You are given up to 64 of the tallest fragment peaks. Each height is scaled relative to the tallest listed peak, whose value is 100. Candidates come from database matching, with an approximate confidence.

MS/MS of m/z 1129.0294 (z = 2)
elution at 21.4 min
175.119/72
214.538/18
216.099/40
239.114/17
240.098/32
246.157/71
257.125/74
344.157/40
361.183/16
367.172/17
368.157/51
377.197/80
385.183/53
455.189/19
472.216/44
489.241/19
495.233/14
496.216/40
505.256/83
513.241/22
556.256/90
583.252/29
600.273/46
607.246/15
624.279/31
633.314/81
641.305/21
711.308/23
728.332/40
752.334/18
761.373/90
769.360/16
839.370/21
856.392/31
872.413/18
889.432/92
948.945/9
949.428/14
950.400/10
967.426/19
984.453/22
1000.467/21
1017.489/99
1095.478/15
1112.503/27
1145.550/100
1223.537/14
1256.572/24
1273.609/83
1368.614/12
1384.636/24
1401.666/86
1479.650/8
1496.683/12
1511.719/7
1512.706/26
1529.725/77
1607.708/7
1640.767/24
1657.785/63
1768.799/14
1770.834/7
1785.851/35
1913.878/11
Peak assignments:
y1 +R: 175.119
y2 +A: 246.157
y3 +M: 377.197
y4 +Q: 505.256
y5 +Q: 633.314
y6 +Q: 761.373
y7 +Q: 889.432
y8 +Q: 1017.489
y9 +Q: 1145.550
y10 +Q: 1273.609
y11 +Q: 1401.666
y12 +Q: 1529.725
y13 +Q: 1657.785
y14 +Q: 1785.851
b2 +SQ: 216.099
b3 +Q: 344.157
b4 +Q: 472.216
b5 +Q: 600.273
b6 +Q: 728.332
b7 +Q: 856.392
b8 +Q: 984.453
b9 +Q: 1112.503
b12 +QQQ: 1496.683
y7-NH3: 872.413
y8-NH3: 1000.467
y10-NH3: 1256.572
y11-NH3: 1384.636
y12-NH3: 1512.706
y13-NH3: 1640.767
y15-NH3++: 948.945
b4-NH3: 455.189
b5-NH3: 583.252
b6-NH3: 711.308
b7-NH3: 839.370
b8-NH3: 967.426
b9-NH3: 1095.478
b10-NH3: 1223.537
b12-NH3: 1479.650
b13-NH3: 1607.708
int(QQ): 257.125
int(QQQ): 385.183
int(QQQQ): 513.241
Possible sequences:
* SQQQQQQQQQQQQQQMAR, probability 99%
Modifications: none
Theoretical neutral mass: 2256.0414 Da
Bonds covered: 16 of 17
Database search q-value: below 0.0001
Protein: Nuclear receptor corepressor 2 (Ncor2, Q9WU42)
Species: Mus musculus

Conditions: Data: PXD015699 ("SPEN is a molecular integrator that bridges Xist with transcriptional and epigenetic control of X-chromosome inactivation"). The sample was taken from Mus musculus. Conditions of this sample: material: nuclear extract; extract: GFP-trap immunoprecipitate. Proteins were subjected to digestion with trypsin. The fragmentation method was HCD, and the measurements were made on Q Exactive HF-X.